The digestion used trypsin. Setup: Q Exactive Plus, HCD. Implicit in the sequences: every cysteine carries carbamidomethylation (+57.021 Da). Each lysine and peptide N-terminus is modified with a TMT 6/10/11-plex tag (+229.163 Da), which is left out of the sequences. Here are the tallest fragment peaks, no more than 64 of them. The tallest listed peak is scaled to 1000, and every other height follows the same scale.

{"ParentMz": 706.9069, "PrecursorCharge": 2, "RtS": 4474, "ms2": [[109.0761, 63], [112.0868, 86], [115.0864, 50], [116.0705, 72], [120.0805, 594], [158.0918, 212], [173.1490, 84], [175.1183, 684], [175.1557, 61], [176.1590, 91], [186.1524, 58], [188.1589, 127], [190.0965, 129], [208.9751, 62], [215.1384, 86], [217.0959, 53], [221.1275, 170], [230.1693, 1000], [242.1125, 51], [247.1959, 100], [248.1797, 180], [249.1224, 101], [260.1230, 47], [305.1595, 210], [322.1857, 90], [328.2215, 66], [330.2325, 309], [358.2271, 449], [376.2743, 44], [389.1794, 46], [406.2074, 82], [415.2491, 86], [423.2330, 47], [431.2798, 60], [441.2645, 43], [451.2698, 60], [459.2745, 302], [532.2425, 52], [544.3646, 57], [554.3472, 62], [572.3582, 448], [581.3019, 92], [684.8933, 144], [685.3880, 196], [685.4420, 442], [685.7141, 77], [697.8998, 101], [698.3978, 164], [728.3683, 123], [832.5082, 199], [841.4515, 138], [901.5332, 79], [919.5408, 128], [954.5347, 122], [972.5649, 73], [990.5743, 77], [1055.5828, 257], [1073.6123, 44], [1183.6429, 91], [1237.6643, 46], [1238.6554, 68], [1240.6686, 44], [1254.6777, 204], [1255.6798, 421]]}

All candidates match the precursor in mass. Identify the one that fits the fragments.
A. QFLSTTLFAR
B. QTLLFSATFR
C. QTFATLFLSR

Option B. Counting the matched b and y ions gives 3 for A, 15 for B and 5 for C.

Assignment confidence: confident, 99%
Annotation: tag ion = 230.1693; y1 = 175.1183; imm. F = 120.0805; b1 = 358.2271; b3 = 572.3582; b4 = 685.4420; a1 = 330.2325; b2 = 459.2745; y9 = 1055.5828; y1-17 = 158.0918; y2-17 = 305.1595; b5 = 832.5082; int(TF-28) = 221.1275; precursor-17^2 = 698.3978; y7 = 841.4515; b6 = 919.5408; y6 = 728.3683; y8 = 954.5347; precursor-18^2 = 697.8998; int(TF) = 249.1224; y5 = 581.3019; y2 = 322.1857; int(TL) = 215.1384; imm. R-17 = 112.0868; y3-17 = 406.2074; b6-18 = 901.5332; b7 = 990.5743; b7-18 = 972.5649; int(TLL) = 328.2215; b3-18 = 554.3472; a2 = 431.2798; a3 = 544.3646; int(SAT-18) = 242.1125; int(SAT) = 260.1230; y3 = 423.2330; b8-18 = 1073.6123; b2-18 = 441.2645